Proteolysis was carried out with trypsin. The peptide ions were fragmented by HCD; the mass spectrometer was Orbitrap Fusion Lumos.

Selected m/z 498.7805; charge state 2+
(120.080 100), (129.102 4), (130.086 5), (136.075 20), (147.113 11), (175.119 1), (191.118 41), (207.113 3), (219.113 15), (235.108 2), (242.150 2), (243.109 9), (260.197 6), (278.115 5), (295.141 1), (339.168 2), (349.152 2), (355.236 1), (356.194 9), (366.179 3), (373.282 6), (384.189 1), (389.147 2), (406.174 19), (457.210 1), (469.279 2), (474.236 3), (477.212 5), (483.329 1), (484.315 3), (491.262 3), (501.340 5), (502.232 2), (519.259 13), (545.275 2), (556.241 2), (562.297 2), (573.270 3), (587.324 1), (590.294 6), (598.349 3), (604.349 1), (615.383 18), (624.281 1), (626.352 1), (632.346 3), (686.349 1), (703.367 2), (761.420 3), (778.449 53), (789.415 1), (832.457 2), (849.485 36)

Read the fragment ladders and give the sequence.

Precursor: m/z 498.7805; charge: 2+; neutral mass: 995.546 Da.

y series, C-terminal end first, starting from the mass of water plus a proton (19.018):
y1 147.113: +128.095 = K
y2 260.197: +113.084 = L/I
y3 373.282: +113.085 = L/I
y4 501.340: +128.058 = Q
y5 615.383: +114.043 = N
y6 778.449: +163.066 = Y
y7 849.485: +71.036 = A
From the last y ion up to MH+: 147.07 = F

We read the b series from the N-terminus, starting from a proton (1.007):
b2 219.113: +218.106 = perhaps A + F (order unknown)
b? 624.281: +405.168 = an open gap
MH+ - H2O - last b ion: 354.26 = an open gap

Calculated mass 995.544 Da; matched peptide FAYNQLIK. The masses do not tell L from I, so that choice is not read from the ladders.

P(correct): 99%
Ion assignments:
120.080  imm(F)
778.449  y(6)
191.118  a(2)
849.485  y(7)
136.075  imm(Y)
406.174  internal-YNQ
615.383  y(5)
219.113  b(2)
519.259  internal-YNQL
147.113  y(1)
356.194  internal-NQL
243.109  internal-NQ
373.282  y(3)
260.197  y(2)
477.212  internal-AYNQ
501.340  y(4)
130.086  y(1)-NH3
278.115  internal-YN
129.102  y(1)-H2O
484.315  y(4)-NH3
207.113  internal-AY-CO
761.420  y(6)-NH3
469.279  internal-NQLI
242.150  internal-QL
832.457  y(7)-NH3
349.152  internal-AYN
235.108  internal-AY
624.281  b(5)
483.329  y(4)-H2O
355.236  internal-QLI